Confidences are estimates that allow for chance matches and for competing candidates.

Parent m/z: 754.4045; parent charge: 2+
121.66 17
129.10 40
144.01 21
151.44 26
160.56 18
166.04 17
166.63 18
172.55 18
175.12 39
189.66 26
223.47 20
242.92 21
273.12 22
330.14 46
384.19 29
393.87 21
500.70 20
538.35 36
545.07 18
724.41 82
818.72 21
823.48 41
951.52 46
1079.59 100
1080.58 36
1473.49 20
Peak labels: 175.12: y1 +R, 538.35: y4 +HII, 724.41: y6 +AD, 823.48: y7 +V, 951.52: y8 +Q, 1079.59: y9 +Q, 273.12: b3 +SGQ, 330.14: b4 +G
Call: SGQGVQQVADHIIR
Assignment confidence: almost certain, 99%
Share of listed intensity explained: 50%; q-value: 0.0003; Species: Nitrososphaera viennensis; Precursor neutral mass: 1506.794 Da

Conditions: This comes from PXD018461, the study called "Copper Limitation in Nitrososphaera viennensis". Species of origin: Nitrososphaera viennensis EN76. Experimental condition: strain: EN76; material: cells; treatment: copper limitation (TETA chelator); time: 13 days; extract: TRIzol protein extract. Proteins were subjected to digestion with trypsin. Instrument | Q Exactive Plus. Peaks come from MaxQuant's processed lists, in which most multiply charged fragments are given as 1+.